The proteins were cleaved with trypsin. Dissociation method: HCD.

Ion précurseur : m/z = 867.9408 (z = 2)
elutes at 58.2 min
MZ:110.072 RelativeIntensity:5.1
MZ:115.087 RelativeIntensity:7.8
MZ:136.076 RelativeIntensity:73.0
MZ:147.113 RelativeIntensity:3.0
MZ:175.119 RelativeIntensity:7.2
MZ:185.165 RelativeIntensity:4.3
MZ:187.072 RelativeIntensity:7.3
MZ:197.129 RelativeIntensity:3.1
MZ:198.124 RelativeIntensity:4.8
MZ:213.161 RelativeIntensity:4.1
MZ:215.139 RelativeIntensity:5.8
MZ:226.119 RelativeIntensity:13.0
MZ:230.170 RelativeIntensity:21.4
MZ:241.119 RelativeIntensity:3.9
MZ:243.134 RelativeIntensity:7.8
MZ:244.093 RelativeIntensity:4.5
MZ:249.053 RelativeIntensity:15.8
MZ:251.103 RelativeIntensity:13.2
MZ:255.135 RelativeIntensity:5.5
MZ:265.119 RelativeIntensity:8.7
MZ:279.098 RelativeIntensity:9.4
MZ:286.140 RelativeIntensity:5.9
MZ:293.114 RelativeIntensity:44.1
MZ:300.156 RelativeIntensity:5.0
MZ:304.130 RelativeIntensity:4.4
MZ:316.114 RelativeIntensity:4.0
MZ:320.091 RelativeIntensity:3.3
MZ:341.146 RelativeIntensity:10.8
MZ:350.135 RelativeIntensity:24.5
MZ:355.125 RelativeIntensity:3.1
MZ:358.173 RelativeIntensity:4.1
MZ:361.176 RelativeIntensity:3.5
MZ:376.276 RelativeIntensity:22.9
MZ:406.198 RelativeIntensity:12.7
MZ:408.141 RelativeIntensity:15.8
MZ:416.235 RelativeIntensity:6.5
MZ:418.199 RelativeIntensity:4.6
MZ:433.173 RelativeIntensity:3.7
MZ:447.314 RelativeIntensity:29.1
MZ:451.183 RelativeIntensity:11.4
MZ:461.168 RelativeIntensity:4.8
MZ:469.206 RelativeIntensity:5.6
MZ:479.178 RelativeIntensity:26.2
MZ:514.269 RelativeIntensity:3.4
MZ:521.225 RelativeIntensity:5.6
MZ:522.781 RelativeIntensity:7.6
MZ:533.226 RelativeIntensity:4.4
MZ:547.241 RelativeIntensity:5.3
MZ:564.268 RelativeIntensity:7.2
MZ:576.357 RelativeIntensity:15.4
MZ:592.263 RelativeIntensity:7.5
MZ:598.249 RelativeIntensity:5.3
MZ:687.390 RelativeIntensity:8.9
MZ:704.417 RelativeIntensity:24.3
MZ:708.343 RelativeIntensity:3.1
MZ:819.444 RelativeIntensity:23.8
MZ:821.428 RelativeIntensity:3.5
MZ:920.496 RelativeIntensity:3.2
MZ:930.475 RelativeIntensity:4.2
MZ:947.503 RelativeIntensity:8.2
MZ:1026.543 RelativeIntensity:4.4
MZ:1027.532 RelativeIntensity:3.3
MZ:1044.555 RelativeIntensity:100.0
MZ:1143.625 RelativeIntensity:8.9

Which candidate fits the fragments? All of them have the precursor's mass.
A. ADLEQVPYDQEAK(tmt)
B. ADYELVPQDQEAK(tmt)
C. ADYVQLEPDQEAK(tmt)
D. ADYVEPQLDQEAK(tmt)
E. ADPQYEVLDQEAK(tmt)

B = ADYELVPQDQEAK(tmt).

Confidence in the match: firm
Fragment ions: 136.08 imm(Y); 185.17 LV-CO internal; 187.07 b2; 197.13 VP internal; 198.12 PQ-CO internal; 213.16 LV internal; 215.14 EL-CO internal; 226.12 PQ internal; 230.17 cleaved tag; 243.13 EL internal; 244.09 QD internal; 251.10 DY-CO internal; 265.12 YE-CO internal; 279.10 DY internal; 293.11 YE internal; 341.15 PQD internal; 350.14 b3; 376.28 y1; 406.20 YEL internal; 408.14 DYE internal; 447.31 y2; 451.18 a4; 461.17 b4-H2O; 469.21 PQDQ internal; 479.18 b4; 514.27 y7-NH3²⁺; 521.23 DYEL internal; 522.78 y7²⁺; 564.27 a5; 576.36 y3; 592.26 b5; 598.25 PQDQE internal; 687.39 y4-NH3; 704.42 y4; 819.44 y5; 930.48 y6-NH3; 947.50 y6; 1026.54 y7-H2O; 1027.53 y7-NH3; 1044.56 y7; 1143.63 y8